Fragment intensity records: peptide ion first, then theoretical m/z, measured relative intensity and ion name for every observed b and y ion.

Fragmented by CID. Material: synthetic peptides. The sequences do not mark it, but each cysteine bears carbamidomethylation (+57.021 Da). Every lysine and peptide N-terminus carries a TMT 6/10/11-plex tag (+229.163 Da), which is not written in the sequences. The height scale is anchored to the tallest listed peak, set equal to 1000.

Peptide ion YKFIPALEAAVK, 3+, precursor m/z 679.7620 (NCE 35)
375.7494; 50 [b2++] / 376.2757; 340 [y1] / 393.2336; 10 [b1]
449.2836; 300 [b3++] / 475.3441; 370 [y2] / 505.8256; 980 [b4++]
514.3211; 90 [y8++] / 546.3813; 330 [y3] / 554.3520; 50 [b5++]
589.8705; 470 [b6++] / 617.4184; 360 [y4] / 644.3973; 30 [y10++]
646.4125; 460 [b7++] / 710.9338; 840 [b8++] / 746.4610; 1000 [y5]
750.4915; 10 [b2] / 781.9709; 750 [b10++] / 823.0263; 20 [y11++]
831.5052; 210 [b11++] / 859.5450; 110 [y6] / 897.5599; 50 [b3]
930.5822; 30 [y7] / 1010.6439; 200 [b4] / 1027.6349; 560 [y8]
1140.7190; 10 [y9] / 1291.8179; 20 [b7]

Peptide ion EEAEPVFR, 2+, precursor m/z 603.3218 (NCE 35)
175.1190; 30 [y1] / 322.1874; 20 [y2] / 359.2128; 110 [b1]
488.2554; 220 [b2] / 518.3085; 880 [y4] / 559.2925; 180 [b3]
647.3511; 30 [y5] / 688.3351; 1000 [b4] / 718.3882; 210 [y6]
785.3879; 50 [b5] / 847.4308; 150 [y7] / 884.4563; 330 [b6]
1031.5247; 150 [b7]

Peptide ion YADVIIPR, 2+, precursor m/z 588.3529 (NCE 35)
175.1190; 28 [y1] / 272.1717; 102 [y2] / 385.2558; 37 [y3]
393.2336; 93 [b1] / 464.2707; 65 [b2] / 498.3398; 37 [y4]
579.2976; 1000 [b3] / 597.4083; 926 [y5] / 678.3660; 148 [b4]
712.4352; 56 [y6] / 783.4723; 130 [y7] / 791.4501; 287 [b5]
904.5341; 287 [b6] / 1001.5869; 102 [b7]

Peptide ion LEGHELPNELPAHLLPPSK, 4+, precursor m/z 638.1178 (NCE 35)
280.6839; 30 [y3++] / 329.2103; 360 [y4++] / 333.6923; 20 [b4++]
376.2757; 30 [y1] / 398.2136; 90 [b5++] / 454.7556; 80 [b6++]
463.3078; 50 [y2] / 472.2969; 20 [b2] / 529.3184; 10 [b3]
547.9890; 40 [y13+++] / 556.2965; 290 [b13+++] / 560.3605; 90 [y3]
585.6837; 30 [y14+++] / 593.9912; 1000 [b14+++] / 624.8247; 40 [b9++]
628.6979; 50 [y15+++] / 651.4108; 10 [y10++] / 657.4133; 380 [y4]
664.0368; 30 [b16+++] / 666.3773; 10 [b4] / 681.3668; 30 [b10++]
693.3914; 10 [y17+++] / 736.4056; 10 [y18+++] / 765.4117; 40 [b12++]
770.4974; 40 [y5] / 772.9536; 10 [y12++] / 795.4199; 10 [b5]
821.4799; 120 [y13++] / 833.9412; 50 [b13++] / 878.0220; 20 [y14++]
890.4832; 90 [b14++] / 908.5039; 50 [b6] / 947.0252; 520 [b15++]

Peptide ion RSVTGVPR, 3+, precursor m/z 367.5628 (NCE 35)
136.5895; 20 [y2++] / 175.1190; 300 [y1] / 186.1237; 10 [y3++]
193.6393; 280 [b1++] / 214.6344; 30 [y4++] / 237.1553; 260 [b2++]
265.1583; 70 [y5++] / 272.1717; 600 [y2] / 286.6895; 80 [b3++]
314.6925; 100 [y6++] / 337.2133; 130 [b4++] / 358.2085; 480 [y7++]
371.2401; 50 [y3] / 386.2713; 60 [b1] / 415.2583; 1000 [b6++]
428.2616; 880 [y4] / 463.7847; 200 [b7++] / 473.3033; 790 [b2]
529.3093; 540 [y5] / 572.3718; 10 [b3] / 628.3777; 170 [y6]
673.4194; 10 [b4] / 715.4097; 80 [y7] / 730.4409; 80 [b5]
829.5093; 50 [b6]

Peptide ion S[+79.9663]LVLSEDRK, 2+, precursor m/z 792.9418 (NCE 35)
376.2757; 350 [y1] / 388.7268; 50 [y4++] / 397.1686; 80 [b1]
510.2526; 80 [b2] / 532.3768; 1000 [y2] / 538.3191; 20 [y7++]
594.8611; 150 [y8++] / 605.3076; 90 [b8++] / 609.3210; 210 [b3]
647.4038; 300 [y3] / 722.4051; 310 [b4] / 776.4464; 230 [y4]
809.4371; 30 [b5] / 863.4784; 130 [y5] / 938.4797; 30 [b6]
976.5625; 340 [y6] / 1053.5067; 440 [b7] / 1075.6309; 140 [y7]
1188.7150; 120 [y8] / 1209.6078; 80 [b8]

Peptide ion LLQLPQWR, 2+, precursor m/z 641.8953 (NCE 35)
343.2543; 480 [b1] / 361.1983; 50 [y2] / 456.3383; 370 [b2]
489.2568; 20 [y3] / 584.3969; 860 [b3] / 586.3096; 600 [y4]
697.4810; 1000 [b4] / 699.3937; 320 [y5] / 794.5338; 30 [b5]
827.4523; 470 [y6] / 922.5923; 440 [b6] / 940.5363; 780 [y7]
1108.6716; 120 [b7]

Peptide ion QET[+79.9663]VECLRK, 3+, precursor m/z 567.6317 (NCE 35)
266.6920; 10 [y2++] / 323.2341; 50 [y3++] / 358.2288; 70 [b1]
376.2757; 120 [y1] / 403.2494; 630 [y4++] / 467.7707; 340 [y5++]
487.2714; 110 [b2] / 517.3049; 1000 [y6++] / 532.3768; 20 [y2]
607.8120; 20 [y7++] / 663.3098; 60 [b8++] / 668.2854; 30 [b3]
672.3333; 100 [y8++] / 767.3538; 10 [b4] / 896.3964; 110 [b5]
1056.4270; 10 [b6]

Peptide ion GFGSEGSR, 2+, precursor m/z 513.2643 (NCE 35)
175.1190; 200 [y1] / 262.1510; 30 [y2] / 268.1272; 20 [y5++]
287.1917; 90 [b1] / 319.1725; 710 [y3] / 370.1721; 20 [y7++]
434.2601; 160 [b2] / 448.2150; 310 [y4] / 491.2816; 350 [b3]
535.2471; 40 [y5] / 578.3136; 230 [b4] / 592.2686; 160 [y6]
707.3562; 1000 [b5] / 739.3369; 120 [y7] / 764.3776; 290 [b6]
851.4097; 390 [b7]

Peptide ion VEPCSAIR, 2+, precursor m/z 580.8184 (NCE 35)
175.1190; 80 [y1] / 288.2030; 20 [y2] / 329.2386; 220 [b1]
359.2401; 20 [y3] / 416.7027; 10 [y7++] / 446.2722; 40 [y4]
458.2812; 790 [b2] / 555.3340; 20 [b3] / 606.3028; 20 [y5]
703.3556; 1000 [y6] / 715.3646; 80 [b4] / 802.3967; 90 [b5]
832.3982; 340 [y7] / 873.4338; 440 [b6] / 986.5178; 280 [b7]

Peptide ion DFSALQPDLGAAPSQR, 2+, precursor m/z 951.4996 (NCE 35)
345.1971; 110 [b1] / 487.2623; 120 [y4] / 492.2656; 80 [b2]
558.2994; 50 [y5] / 579.2976; 140 [b3] / 629.3365; 30 [y6]
650.3347; 250 [b4] / 686.3580; 130 [y7] / 763.4188; 350 [b5]
799.4421; 1000 [y8] / 891.4774; 910 [b6] / 914.4690; 50 [y9]
988.5301; 10 [b7] / 1011.5218; 880 [y10] / 1103.5570; 610 [b8]
1139.5803; 170 [y11] / 1216.6411; 70 [b9] / 1252.6644; 170 [y12]
1273.6626; 30 [b10] / 1323.7015; 90 [y13] / 1344.6997; 80 [b11]
1410.7335; 100 [y14] / 1415.7368; 150 [b12] / 1557.8020; 120 [y15]
1727.8801; 20 [b15]

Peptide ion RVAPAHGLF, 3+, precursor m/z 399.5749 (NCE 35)
166.0863; 91 [y1] / 279.1703; 71 [y2] / 362.7370; 71 [b5++]
431.2664; 303 [b6++] / 459.7772; 1000 [b7++] / 516.3192; 333 [b8++]

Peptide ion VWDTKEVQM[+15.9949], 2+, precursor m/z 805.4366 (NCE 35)
329.2386; 111 [b1] / 609.3502; 444 [b6++] / 630.3448; 1000 [b3]
658.8843; 667 [b7++] / 722.9136; 1000 [b8++] / 731.3926; 111 [b4]
980.5284; 556 [y6] / 1217.6930; 222 [b6] / 1281.6346; 111 [y8]
1316.7615; 111 [b7]

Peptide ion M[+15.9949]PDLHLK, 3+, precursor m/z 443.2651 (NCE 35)
370.2550; 1000 [y4++] / 376.2757; 230 [y1] / 377.2056; 50 [b1]
420.2178; 200 [b5++] / 476.7598; 80 [b6++] / 489.3598; 460 [y2]
589.2853; 410 [b3] / 626.4187; 20 [y3] / 702.3694; 90 [b4]